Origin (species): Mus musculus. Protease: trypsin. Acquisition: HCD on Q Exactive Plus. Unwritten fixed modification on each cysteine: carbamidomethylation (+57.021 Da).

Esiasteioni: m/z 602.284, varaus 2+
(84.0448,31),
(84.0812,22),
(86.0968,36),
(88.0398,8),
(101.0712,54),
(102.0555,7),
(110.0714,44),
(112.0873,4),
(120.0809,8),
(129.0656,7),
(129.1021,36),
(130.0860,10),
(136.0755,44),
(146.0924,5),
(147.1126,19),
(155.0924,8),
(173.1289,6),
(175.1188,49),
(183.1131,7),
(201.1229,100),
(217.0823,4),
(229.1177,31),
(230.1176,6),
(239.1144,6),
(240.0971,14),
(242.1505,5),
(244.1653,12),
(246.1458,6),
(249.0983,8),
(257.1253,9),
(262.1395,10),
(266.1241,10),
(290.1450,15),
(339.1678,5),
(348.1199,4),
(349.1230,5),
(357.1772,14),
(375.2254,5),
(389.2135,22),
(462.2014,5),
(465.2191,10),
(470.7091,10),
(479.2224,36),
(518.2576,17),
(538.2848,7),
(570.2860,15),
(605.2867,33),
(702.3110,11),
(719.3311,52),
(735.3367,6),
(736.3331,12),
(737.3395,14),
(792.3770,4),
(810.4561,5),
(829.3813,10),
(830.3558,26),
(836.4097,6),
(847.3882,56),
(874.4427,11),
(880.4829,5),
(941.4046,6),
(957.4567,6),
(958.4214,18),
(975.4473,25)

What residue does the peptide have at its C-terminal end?
Arginine, i.e. R.

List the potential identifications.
{"DLQQNSEVDR": "99%"}

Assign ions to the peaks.
175.12: y1, 290.15: y2, 389.21: y3, 518.26: y4, 605.29: y5, 719.33: y6, 847.39: y7, 975.45: y8, 229.12: b2, 357.18: b3, 702.31: y6-NH3, 829.38: y7-H2O, 830.36: y7-NH3, 958.42: y8-NH3, 479.22: y8-H2O++, 339.17: b3-H2O, 88.04: a1, 201.12: a2, 217.08: int. SE, 242.15: int. LQ, 257.13: int. QQ, 84.04: imm(E-H2O), 86.10: imm(L/I), 101.07: imm(Q), 102.06: imm(E), 112.09: imm(R-NH3)

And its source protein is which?
Receptor-type tyrosine-protein phosphatase N2 (Ptprn2, P80560), residues 306 to 315.